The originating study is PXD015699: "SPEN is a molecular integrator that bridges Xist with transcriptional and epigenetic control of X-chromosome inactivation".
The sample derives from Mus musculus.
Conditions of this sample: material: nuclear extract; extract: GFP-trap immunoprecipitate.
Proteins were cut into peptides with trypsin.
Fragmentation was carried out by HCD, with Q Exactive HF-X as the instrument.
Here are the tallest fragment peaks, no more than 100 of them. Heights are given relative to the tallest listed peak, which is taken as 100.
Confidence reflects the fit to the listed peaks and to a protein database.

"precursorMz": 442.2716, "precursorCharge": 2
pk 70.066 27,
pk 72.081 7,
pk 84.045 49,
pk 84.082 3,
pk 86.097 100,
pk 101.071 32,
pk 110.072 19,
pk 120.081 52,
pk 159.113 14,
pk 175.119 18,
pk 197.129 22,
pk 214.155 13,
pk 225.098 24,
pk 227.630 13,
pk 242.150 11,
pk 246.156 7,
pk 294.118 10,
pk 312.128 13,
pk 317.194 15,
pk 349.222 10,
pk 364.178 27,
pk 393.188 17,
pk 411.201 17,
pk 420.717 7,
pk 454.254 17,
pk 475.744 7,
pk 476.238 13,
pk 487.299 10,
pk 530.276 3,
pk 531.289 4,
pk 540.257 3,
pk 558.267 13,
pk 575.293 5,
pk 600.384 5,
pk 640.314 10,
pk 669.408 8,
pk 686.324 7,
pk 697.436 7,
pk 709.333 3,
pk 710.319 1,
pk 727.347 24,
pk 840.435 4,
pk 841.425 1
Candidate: VPSILQAR
Probability: 0.85
Other contenders: SVPLALQR [0.05]
Modifications: none | Molecular formula: C39H70N12O11 | Bonds covered: 5 of 7 | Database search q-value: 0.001 | Organism: Mus musculus | Order not fixed by the main ion series: V1-P2, L5-Q6
Peaks accounted for (first sequence):
175.119 y1
246.156 y2
487.299 y4
600.384 y5
197.129 b2
669.408 y6-H2O
70.066 immonium P
72.081 immonium V
84.045 immonium Q-NH3
86.097 immonium L/I
101.071 immonium Q
Likely co-fragmented peptide: SHSVFQLQISGEHAAR, 4+, precursor 442.48. Ions: b2 225.098, y3 317.194, b4 411.201, y4 454.254, b5 558.267, y6 640.314, b6 686.324, y7 727.347, y8 840.435